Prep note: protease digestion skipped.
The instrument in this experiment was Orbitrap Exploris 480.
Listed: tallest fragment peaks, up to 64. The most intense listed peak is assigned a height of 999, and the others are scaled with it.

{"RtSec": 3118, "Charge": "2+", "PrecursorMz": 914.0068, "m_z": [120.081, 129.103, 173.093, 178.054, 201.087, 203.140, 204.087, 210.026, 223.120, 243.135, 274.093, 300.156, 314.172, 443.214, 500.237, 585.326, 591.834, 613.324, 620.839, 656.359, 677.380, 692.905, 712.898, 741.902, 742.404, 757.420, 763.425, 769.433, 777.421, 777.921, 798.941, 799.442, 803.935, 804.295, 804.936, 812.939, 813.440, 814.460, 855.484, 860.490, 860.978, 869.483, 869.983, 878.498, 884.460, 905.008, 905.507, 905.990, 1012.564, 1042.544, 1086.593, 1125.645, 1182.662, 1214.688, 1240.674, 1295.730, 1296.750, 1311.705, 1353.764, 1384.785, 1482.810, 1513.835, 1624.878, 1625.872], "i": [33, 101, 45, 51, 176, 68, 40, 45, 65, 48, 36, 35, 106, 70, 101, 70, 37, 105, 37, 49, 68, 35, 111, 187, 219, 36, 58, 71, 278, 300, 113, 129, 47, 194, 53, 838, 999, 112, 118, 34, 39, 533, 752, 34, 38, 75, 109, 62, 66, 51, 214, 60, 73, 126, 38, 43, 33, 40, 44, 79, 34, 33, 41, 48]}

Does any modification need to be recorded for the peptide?
Negative.

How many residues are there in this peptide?
Length: 18 residues.

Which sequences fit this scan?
{"AEIEGLKGQRASLEAAIA": "very high, 99%"}

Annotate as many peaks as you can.
  173.093 a2
  201.087 b2
  203.140 y2
  243.135 int EI
  300.156 int IEG
  314.172 b3
  443.214 b4
  500.237 b5
  585.326 a6
  613.324 b6
  620.839 b12++
  656.359 y7-H2O
  677.380 b13++
  692.905 y14++
  741.902 b14++
  742.404 b14++ isotope
  757.420 y15++
  777.421 b15++
  777.921 b15++ isotope
  803.935 b16-H2O++
  812.939 b16++
  813.440 b16++ isotope
  860.978 b17-NH3++
  869.483 b17++
  869.983 y17-NH3++
  878.498 y17++
  905.008 precursor-H2O++
  905.507 precursor-H2O++ isotope
  1086.593 y11
  1214.688 y12
  1240.674 b12
  1353.764 b13
  1384.785 y14
  1482.810 b14
  1513.835 y15
  1624.878 b16
  1625.872 b16 isotope

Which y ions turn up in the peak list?
y2, y11, y12, y14, y15 and y17.

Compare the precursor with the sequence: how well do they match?
Expected m/z 914.0022; deviation +5.1 ppm.